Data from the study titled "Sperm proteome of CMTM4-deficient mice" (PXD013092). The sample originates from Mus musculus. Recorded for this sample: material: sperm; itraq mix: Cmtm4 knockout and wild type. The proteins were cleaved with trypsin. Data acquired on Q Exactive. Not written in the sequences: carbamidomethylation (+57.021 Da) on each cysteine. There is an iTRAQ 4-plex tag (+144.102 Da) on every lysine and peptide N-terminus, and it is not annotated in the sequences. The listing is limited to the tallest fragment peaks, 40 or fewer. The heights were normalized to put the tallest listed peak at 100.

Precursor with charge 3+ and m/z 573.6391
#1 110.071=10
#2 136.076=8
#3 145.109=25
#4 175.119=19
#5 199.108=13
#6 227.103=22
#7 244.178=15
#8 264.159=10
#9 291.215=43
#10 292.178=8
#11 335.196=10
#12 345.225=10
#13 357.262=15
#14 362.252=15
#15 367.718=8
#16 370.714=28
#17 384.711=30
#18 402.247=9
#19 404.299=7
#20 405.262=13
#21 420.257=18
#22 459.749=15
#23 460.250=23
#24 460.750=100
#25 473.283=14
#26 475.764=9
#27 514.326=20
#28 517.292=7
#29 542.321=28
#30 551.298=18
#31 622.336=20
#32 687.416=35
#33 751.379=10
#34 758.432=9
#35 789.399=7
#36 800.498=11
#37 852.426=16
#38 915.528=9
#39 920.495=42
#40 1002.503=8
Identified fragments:
291.22 y1 +K
420.26 y2 +E
551.30 y3 +M
622.34 y4 +A
751.38 y5 +E
852.43 y6 +T
292.18 b1 +F
405.26 b2 +L
542.32 b3 +H
384.71 b5^2 +PE
402.25 y2-H2O
475.76 b7-H2O^2
514.33 a3
110.07 H immonium
145.11 intact tag
Assignment: FLHPEVTEAMEK (confidence 99%)
Formula: C72[13C]6H123N17[15N]2O22S
Intensity explained: 38%
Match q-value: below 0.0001
Residues the ladder does not order: P4-E5